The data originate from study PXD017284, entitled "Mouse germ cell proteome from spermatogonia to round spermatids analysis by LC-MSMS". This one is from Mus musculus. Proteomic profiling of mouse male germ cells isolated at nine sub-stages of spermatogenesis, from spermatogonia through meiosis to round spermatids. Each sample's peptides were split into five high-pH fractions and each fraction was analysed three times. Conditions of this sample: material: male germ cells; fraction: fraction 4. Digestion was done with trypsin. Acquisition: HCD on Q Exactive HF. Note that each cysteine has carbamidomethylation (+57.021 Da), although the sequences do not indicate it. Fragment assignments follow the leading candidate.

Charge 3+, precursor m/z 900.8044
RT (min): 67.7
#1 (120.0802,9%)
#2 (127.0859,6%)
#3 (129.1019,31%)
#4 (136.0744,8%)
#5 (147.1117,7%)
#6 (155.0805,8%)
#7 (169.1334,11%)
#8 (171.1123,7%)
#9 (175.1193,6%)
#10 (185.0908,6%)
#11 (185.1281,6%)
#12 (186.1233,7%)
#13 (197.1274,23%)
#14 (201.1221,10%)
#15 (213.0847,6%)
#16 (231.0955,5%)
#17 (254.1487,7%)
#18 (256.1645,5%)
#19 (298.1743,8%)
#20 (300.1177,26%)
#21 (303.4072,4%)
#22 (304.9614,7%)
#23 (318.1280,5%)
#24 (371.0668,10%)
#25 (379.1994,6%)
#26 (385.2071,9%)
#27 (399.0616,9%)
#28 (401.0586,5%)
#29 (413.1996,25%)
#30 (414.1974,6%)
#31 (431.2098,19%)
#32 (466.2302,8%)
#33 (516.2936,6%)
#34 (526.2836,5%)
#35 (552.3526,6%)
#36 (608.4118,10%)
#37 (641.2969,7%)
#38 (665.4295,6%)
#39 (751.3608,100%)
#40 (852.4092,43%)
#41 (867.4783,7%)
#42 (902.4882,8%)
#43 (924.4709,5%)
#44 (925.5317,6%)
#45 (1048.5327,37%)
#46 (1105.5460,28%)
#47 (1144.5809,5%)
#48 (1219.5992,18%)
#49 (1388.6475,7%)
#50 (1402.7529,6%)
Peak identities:
- y(1) +K, 147.1117
- y(3) +TM, 379.1994
- y(4) +S, 466.2302
- y(7) +PST, 751.3608
- y(8) +T, 852.4092
- y(10) +PV, 1048.5327
- y(11) +G, 1105.5460
- y(12) +N, 1219.5992
- b(2) +ET, 231.0955
- b(3) +S, 318.1280
- b(4) +L, 431.2098
- b(9), 925.5317
- y(1)-H2O, 129.1019
- b(2)-H2O, 213.0847
- b(3)-H2O, 300.1177
- b(4)-H2O, 413.1996
- b(5)-H2O, 526.2836
- internal GP-CO, 127.0859
- internal GP, 155.0805
- internal PV-CO, 169.1334
- internal LG, 171.1123
- internal PS, 185.0908
- internal GK, 186.1233
- internal PV, 197.1274
- internal SL, 201.1221
- internal GPV, 254.1487
- internal PVT, 298.1743
- internal VTPS, 385.2071
ID: ETSLLGKPVLGLSDANGPVTPSTSTMK
Estimated confidence: high, 90%
Elemental formula: C116H198N30O41S
Monoisotopic mass: 2699.4051 Da
Backbone bonds with an ion: 12 of 26
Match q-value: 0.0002
Source protein: E3 ubiquitin-protein ligase RAD18 (Rad18, Q9QXK2)
Residues: 171-197
Observed mass: 2699.391 Da
Residues whose order the peaks leave open: E1-T2, L5-V9, L10-A15, P18-V19, P21-T23, T25-M26